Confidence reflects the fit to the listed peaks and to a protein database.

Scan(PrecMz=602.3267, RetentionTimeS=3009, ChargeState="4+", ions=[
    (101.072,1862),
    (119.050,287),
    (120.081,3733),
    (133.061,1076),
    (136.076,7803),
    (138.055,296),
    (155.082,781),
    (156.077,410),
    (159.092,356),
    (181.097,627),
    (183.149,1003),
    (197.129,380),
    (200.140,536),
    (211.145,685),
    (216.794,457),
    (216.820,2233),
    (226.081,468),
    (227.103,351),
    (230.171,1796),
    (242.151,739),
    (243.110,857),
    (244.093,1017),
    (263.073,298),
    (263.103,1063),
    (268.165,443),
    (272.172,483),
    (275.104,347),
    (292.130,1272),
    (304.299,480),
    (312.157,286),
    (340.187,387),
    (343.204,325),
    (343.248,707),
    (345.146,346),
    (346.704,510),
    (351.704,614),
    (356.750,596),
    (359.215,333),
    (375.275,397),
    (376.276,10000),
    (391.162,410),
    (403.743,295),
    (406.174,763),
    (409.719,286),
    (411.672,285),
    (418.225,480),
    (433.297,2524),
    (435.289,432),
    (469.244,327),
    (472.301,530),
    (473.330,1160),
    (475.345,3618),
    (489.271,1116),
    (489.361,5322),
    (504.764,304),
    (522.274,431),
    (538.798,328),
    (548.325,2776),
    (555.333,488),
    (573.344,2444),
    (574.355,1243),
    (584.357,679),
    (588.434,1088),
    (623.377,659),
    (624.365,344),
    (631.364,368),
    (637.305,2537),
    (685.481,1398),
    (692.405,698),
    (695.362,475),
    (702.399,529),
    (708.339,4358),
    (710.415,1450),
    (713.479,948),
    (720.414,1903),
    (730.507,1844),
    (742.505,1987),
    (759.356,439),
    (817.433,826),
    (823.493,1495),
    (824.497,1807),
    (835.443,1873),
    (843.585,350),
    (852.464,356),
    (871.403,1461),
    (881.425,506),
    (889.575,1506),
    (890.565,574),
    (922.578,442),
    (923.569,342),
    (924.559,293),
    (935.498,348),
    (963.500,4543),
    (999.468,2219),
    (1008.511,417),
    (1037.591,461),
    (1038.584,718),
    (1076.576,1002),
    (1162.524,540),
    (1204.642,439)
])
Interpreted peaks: 376.276 y1+, 475.345 y2+, 588.434 y3+, 685.481 y4+, 343.248 y4++, 742.505 y5+, 889.575 y6+, 522.274 b2+, 637.305 b3+, 708.339 b4+, 871.403 b5+, 999.468 b6+, 1162.524 b7+, 268.165 int GPL, 406.174 int YQN, 101.072 Imm-Q, 120.081 Imm-F, 136.076 Imm-Y, 230.171 intact tag
Sequence: (+229.16)-YEDAYQYQNIFGPLVK(+229.16)
Estimated probability: 99%
Close rivals: none in contention
Mods: a TMT 6/10/11-plex tag on the N-terminus and a TMT 6/10/11-plex tag on K16
Elemental formula: C108[13C]8H170N22[15N]2O31
Monoisotopic mass: 2405.2673 Da
Error: +4.3 ppm
Backbone bonds with an ion: 12 of 15
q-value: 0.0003
Measured neutral mass: 2405.278 Da
Order not fixed by the main ion series: Y1-E2, Q8-I10
Likely also present: (+229.16)-ELTFDQLQLLK(+229.16)/3 at m/z 602.70, with 472.301 b2+, 489.361 y2+, 573.344 b3+, 720.414 b4+, 730.507 y4+, 835.443 b5+, 843.585 y5+, 963.500 b6+, 1204.642 b8+

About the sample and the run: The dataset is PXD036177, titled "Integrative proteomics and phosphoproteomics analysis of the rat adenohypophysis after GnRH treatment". In terms of species, the sample is from Rattus norvegicus. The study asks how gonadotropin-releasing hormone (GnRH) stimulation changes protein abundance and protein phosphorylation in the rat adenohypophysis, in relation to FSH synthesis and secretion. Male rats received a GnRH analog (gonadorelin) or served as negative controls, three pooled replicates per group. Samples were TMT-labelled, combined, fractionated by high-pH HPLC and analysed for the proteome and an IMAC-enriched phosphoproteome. Recorded for this sample: material: adenohypophysis; multiplexed conditions: negative control and GnRH (gonadorelin) treated. The sample was digested using trypsin. Mass spectrometer Q Exactive HF, fragmentation HCD.